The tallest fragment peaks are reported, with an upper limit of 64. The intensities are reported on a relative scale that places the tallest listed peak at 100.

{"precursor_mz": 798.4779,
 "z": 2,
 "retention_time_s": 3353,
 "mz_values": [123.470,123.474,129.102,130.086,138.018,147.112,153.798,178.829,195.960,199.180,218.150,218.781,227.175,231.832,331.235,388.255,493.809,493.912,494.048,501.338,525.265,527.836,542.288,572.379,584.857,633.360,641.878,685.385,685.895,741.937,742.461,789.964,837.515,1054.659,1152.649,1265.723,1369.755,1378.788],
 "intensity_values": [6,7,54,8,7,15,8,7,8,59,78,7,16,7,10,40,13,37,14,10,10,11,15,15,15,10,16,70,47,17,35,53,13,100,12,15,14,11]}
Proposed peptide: ILSNNPSKGLALGIAK
Posterior probability: 99%
Alternatives: none close
Modified residues: none
Chemical formula: C71H126N20O21
Precursor error: +0.4 ppm
Backbone bonds with an ion: 11 of 15
Source protein: Glutathione synthetase (GSS, P48637)
Position in protein: 179-194
Observed mass: 1594.941 Da
Order not fixed by the main ion series: P6-L10
Fragment annotation:
y11 1054.659
y2 218.150
y14++ 685.385
a2 199.180
y1-H2O 129.102
precursor-NH3++ 789.964
y4 388.255
y15++ 741.937
y13++ 641.878
b2 227.175
b5 542.288
y12++ 584.857
y1 147.112
b13 1265.723
y6 572.379
y14 1369.755
y11++ 527.836
b14 1378.788
y3 331.235
b13++ 633.360
b5-NH3 525.265
y5 501.338
y1-NH3 130.086

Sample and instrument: The sample originates from Homo sapiens. Experimental condition: clinical group: acute myeloid leukemia; method: Q Exactive LC-MS/MS. Enzyme: trypsin. The technique used to fragment the peptides was HCD.